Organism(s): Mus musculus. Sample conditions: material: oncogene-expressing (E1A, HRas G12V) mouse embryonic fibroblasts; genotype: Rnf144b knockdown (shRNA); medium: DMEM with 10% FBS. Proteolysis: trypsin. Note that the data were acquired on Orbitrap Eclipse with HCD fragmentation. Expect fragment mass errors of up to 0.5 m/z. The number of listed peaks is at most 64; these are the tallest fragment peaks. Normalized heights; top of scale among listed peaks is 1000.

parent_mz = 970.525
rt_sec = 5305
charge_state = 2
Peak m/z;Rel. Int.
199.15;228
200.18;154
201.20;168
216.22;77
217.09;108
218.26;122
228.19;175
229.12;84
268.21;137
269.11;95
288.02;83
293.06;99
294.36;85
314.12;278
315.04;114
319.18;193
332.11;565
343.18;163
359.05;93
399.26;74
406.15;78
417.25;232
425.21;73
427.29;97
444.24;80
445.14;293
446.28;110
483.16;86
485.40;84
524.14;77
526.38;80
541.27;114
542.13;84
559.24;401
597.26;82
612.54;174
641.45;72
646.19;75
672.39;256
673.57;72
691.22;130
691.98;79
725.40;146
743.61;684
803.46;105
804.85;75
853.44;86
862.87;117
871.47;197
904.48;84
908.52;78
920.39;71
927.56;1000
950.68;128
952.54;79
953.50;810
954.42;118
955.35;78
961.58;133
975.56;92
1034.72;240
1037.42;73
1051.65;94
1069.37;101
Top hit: DTDINIFSYKPTLLTAK (confident, 99%)
Modifications: none
Monoisotopic mass: 1939.0302 Da
Share of listed intensity explained: 47%
Backbone bonds with an ion: 11 of 16
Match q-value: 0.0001
Protein: Cap-specific mRNA (nucleoside-2'-O-)-methyltransferase 1 (Cmtr1, Q9DBC3)
Organism: Mus musculus
Stretches of unproven order: D1-T2, F7-S8, T12-L14, A16-K17
Fragment matches:
mz,ion
199.15,b(2)-H2O
201.20,y(2)-NH3
217.09,b(2)
218.26,y(2)
314.12,b(3)-H2O
319.18,y(3)
332.11,b(3)
417.25,a(4)
427.29,b(4)-H2O or y(8)-H2O 2+
445.14,b(4)
446.28,b(4) isotope
541.27,b(5)-H2O
559.24,b(5)
646.19,y(6)
672.39,b(6)
673.57,b(6) isotope
725.40,y(7)-H2O
743.61,y(7)
804.85,y(14) 2+
871.47,y(8)
961.58,precursor-H2O 2+
1034.72,y(9)
1069.37,b(9)